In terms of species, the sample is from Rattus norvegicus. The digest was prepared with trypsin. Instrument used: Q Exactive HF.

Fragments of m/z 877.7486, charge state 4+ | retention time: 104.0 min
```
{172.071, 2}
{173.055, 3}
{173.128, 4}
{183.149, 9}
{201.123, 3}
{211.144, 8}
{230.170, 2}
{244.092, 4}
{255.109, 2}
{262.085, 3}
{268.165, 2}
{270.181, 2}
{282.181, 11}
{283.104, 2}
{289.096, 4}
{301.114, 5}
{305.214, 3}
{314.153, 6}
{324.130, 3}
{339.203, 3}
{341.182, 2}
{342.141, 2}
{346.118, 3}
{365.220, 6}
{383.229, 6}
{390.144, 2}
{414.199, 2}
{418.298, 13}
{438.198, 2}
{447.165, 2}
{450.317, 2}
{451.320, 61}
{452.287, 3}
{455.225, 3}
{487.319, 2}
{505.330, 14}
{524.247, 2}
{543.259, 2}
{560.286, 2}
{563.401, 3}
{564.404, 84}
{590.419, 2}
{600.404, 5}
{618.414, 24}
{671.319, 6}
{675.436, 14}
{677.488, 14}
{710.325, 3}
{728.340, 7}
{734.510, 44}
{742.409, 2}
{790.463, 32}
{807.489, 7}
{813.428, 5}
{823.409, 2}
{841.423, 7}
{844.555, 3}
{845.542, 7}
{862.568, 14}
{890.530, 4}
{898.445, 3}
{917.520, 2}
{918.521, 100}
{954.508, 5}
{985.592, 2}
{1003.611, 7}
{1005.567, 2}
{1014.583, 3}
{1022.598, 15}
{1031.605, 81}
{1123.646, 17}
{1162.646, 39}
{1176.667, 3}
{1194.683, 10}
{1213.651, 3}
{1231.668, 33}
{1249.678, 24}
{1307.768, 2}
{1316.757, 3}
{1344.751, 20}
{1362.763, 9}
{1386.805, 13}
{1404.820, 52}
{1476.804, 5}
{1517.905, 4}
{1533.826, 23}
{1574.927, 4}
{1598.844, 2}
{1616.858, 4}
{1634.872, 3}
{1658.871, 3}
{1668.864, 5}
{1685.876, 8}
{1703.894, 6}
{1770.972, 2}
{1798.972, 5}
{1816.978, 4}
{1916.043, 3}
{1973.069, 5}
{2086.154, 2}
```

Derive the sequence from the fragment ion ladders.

Precursor at m/z 877.7486 and 4+, hence neutral mass 3506.965 Da.

With water plus a proton (19.018) as the starting point, the y ladder from the C-terminus reads:
y1 451.320: +432.302 = K(+304.21)
y2 564.404: +113.084 = L/I
y3 677.488: +113.084 = L/I
y4 734.510: +57.022 = G
y5 862.568: +128.058 = Q
y6 1022.598: +160.030 = C(+57.02)
y7 1123.646: +101.048 = T
y8 1194.683: +71.037 = A
y9 1307.768: +113.085 = L/I
y10 1404.820: +97.052 = P
y11 1517.905: +113.085 = L/I
y12 1574.927: +57.022 = G
From the last y ion up to MH+: 1933.05 = a gap of unknown composition

b series, reading in from the N-terminus, initial value a proton (1.007):
b1 418.298: +417.291 = L/I with the terminal +304.21
b2 505.330: +87.032 = S
b3 618.414: +113.084 = L/I
b4 675.436: +57.022 = G
b5 790.463: +115.027 = D
b6 918.521: +128.058 = Q
b7 1031.605: +113.084 = L/I
b8 1162.646: +131.041 = M
b9 1249.678: +87.032 = S
b10 1362.763: +113.085 = L/I
b11 1476.804: +114.041 = N
b12 1533.826: +57.022 = G
b13 1634.872: +101.046 = T

Given the precursor mass, the b ion at 1634.872 and the y ion at 1574.927 break bonds that are 299.18 apart: a gap that may be L/I + W (this step gives no order)

Combined: (+304.21)-LSLGDQLMSLNGT[gap 299.18]GLPLATC(+57.02)QGLLK(+304.21). These steps give only the mass of each gap. Mass does not tell L from I, so L stands for either.

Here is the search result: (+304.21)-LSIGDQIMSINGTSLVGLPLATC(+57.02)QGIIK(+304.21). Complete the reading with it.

299.18: SLV, 299.185 by calculation
Total: 3506.970 Da calculated, 3506.965 Da from the precursor.

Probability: 99%
Assignments: 172.071 is int NG, 173.055 is int GD, 173.128 is int SI-CO, 183.149 is int LP-CO, 201.123 is int SI, 211.144 is int LP, 244.092 is int DQ, 262.085 is int TC(+57.02), 268.165 is int GLP, 270.181 is int LVG, 282.181 is int PLA, 289.096 is int C(+57.02)Q, 301.114 is int GDQ, 305.214 is tag ion, 346.118 is int C(+57.02)QG, 383.229 is int PLAT, 390.144 is int TC(+57.02)Q, 414.199 is int IGDQ, 418.298 is b1, 447.165 is int TC(+57.02)QG, 451.320 is y1, 487.319 is b2-H2O, 505.330 is b2, 543.259 is int PLATC(+57.02), 564.404 is y2, 590.419 is a3, 600.404 is b3-H2O, 618.414 is b3, 671.319 is int PLATC(+57.02)Q, 675.436 is b4, 677.488 is y3, 734.510 is y4, 790.463 is b5, 845.542 is y5-NH3, 862.568 is y5, 890.530 is a6, 918.521 is b6, 1003.611 is a7, 1005.567 is y6-NH3, 1014.583 is b7-NH3, 1022.598 is y6, 1031.605 is b7, 1123.646 is y7, 1162.646 is b8, 1176.667 is y8-H2O, 1194.683 is y8, 1231.668 is b9-H2O, 1249.678 is b9, 1307.768 is y9, 1344.751 is b10-H2O, 1362.763 is b10, 1386.805 is y10-H2O, 1404.820 is y10, 1476.804 is b11, 1517.905 is y11, 1533.826 is b12, 1574.927 is y12, 1616.858 is b13-H2O, 1634.872 is b13, 1703.894 is b14-H2O, 1816.978 is b15-H2O, 1916.043 is b16-H2O, 1973.069 is b17-H2O, 2086.154 is b18-H2O